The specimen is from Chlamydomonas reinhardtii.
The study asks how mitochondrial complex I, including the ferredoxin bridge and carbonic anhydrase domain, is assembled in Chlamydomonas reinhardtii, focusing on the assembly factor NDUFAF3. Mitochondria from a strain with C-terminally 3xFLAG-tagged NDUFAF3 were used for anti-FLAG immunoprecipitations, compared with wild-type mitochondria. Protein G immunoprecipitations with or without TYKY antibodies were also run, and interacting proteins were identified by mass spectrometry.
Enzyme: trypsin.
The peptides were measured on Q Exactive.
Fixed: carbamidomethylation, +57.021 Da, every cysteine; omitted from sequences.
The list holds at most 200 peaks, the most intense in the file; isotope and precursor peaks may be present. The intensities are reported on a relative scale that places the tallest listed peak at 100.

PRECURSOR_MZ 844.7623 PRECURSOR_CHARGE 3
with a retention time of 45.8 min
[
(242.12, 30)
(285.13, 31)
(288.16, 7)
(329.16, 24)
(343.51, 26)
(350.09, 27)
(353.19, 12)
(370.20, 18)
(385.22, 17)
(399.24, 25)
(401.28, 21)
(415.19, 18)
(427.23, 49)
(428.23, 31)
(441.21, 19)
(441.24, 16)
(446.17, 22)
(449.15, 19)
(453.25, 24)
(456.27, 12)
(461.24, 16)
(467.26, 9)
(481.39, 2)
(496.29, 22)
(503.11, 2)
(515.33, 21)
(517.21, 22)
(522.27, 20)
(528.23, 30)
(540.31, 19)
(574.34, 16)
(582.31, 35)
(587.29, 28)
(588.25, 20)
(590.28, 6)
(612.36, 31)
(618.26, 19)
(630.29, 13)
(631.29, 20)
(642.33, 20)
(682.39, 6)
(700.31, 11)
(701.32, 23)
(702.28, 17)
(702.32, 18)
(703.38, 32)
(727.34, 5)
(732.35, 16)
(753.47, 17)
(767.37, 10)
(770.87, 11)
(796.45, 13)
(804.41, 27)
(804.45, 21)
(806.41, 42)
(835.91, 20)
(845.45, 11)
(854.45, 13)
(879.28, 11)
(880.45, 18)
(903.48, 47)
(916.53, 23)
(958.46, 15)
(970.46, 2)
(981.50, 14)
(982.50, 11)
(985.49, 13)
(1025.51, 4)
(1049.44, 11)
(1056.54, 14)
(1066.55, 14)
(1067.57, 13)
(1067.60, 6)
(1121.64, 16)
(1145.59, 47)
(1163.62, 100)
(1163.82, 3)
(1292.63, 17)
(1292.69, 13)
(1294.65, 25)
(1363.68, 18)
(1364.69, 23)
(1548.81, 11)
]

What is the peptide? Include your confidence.
AVNAALAAGDMALAEPYVTEQTGLR - secure

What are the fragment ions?
399.24 (a5) | 427.23 (b5) | 461.24 (PYVT internal) | 540.31 (b6) | 574.34 (y5) | 582.31 (y10++) | 590.28 (PYVTE internal) | 682.39 (b8) | 703.38 (y6) | 804.41 (y7) | 854.45 (b10) | 903.48 (y8) | 985.49 (b11) | 1066.55 (y9) | 1145.59 (y10-H2O) | 1163.62 (y10) | 1292.63 (y11) | 1363.68 (y12)

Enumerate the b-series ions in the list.
b5, b6, b8, b10 and b11.